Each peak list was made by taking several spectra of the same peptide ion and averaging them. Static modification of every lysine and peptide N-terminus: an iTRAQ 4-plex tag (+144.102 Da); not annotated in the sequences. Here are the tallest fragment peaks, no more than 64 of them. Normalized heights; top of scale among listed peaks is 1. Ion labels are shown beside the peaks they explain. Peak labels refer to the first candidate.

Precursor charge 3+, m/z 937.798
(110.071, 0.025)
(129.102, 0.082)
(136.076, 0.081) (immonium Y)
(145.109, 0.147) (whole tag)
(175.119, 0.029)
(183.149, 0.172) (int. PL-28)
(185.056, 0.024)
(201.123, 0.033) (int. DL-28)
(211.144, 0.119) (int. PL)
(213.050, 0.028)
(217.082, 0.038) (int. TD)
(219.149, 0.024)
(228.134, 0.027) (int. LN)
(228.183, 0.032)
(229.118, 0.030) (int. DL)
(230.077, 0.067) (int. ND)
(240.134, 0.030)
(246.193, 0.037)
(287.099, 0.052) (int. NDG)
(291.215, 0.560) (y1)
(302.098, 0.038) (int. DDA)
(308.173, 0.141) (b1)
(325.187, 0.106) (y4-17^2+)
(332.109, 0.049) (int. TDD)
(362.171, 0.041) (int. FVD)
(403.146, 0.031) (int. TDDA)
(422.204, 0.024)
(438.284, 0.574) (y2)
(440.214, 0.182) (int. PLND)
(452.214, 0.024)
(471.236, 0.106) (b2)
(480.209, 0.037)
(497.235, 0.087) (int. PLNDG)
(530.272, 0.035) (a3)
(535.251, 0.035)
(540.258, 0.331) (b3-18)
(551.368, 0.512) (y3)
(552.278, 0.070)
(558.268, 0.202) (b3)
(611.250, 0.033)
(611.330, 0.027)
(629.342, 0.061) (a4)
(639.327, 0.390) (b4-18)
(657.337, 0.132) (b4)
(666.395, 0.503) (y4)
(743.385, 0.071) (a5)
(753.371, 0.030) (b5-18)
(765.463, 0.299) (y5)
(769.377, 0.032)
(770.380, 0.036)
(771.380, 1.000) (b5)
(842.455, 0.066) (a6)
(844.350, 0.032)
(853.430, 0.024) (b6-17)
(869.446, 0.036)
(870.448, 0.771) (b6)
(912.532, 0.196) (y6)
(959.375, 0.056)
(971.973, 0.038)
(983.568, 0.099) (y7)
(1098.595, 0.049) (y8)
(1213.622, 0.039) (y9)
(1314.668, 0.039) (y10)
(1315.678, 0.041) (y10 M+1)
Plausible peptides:
- YYSVNVPLNDGMTDDAFVDLFK: confident, 99%
Theoretical neutral mass: 2810.3717 Da; Intensity explained: 91%; Order not fixed by the main ion series: P7-M12

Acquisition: Sampled organism(s): Plasmodium falciparum. Fragmentation technique: HCD.